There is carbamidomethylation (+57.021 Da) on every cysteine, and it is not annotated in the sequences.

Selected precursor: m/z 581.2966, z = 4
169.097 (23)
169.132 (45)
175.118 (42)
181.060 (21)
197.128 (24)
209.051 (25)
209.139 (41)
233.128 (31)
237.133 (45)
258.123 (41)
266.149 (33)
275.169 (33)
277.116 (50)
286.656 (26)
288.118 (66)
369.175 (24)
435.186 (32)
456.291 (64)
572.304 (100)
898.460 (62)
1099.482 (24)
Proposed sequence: AWVDAGAVSAAPVSAAPASAPAEAGK
Est. probability: 60%
Could also be: other (40%)
Precursor neutral mass: 2321.157 Da
Peak assignments: {"y(3)+": 275.169, "y(6)+": 572.304, "y(6)++": 286.656, "y(10)+": 898.460, "b(2)+": 258.123, "int(APAE)": 369.175}

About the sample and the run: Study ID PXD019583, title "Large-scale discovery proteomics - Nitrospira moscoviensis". Biological source: Nitrospira moscoviensis. Sample conditions: run type: fraction series; strain: M-1; genome: NZ_CP011801.1; material: cells; medium: NOB mineral salts medium with nitrite; setting: membrane bioreactor, steady state; extract: soluble protein fraction, high pH reversed-phase fractionated; fraction: high pH fraction 5. Digestion of the proteins employed trypsin. The peptides were measured on Q Exactive.